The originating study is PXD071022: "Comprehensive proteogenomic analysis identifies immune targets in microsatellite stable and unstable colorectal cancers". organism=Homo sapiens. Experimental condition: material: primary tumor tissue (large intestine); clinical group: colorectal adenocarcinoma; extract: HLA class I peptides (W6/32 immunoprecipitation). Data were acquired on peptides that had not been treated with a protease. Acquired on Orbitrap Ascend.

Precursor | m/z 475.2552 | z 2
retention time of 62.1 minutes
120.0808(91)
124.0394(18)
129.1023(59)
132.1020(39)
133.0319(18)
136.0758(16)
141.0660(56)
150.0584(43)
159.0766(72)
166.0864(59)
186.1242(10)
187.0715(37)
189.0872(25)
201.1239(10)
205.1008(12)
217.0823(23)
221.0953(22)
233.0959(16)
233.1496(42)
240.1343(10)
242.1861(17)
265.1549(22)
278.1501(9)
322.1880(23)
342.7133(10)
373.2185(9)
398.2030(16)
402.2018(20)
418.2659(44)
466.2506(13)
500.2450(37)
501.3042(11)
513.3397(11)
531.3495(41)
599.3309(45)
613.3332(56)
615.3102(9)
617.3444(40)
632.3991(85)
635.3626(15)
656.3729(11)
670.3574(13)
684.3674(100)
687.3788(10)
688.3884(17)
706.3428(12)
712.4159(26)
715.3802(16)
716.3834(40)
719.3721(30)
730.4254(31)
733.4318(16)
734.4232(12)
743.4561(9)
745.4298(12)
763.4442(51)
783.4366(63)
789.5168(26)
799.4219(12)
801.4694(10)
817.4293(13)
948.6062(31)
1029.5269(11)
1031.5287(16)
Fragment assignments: 132.1020: y1; 159.0766: a2; 187.0715: b2; 201.1239: y4-NH3^2; 373.2185: y7-H2O^2; 418.2659: y4; 466.2506: precursor-H2O^2; 513.3397: y5-H2O; 531.3495: y5; 632.3991: y6; 745.4298: y7-H2O; 763.4442: y7
Possible sequences:
* GEMTLKSAL - very strong, 99%
Mods: none | Precursor error: +0.9 ppm | Matched intensity: 24% | Bonds covered: 5 of 8 | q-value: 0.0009 | Source protein: Proteasome subunit alpha type-4 (PSMA4, P25789) | Precursor neutral mass: 948.496 Da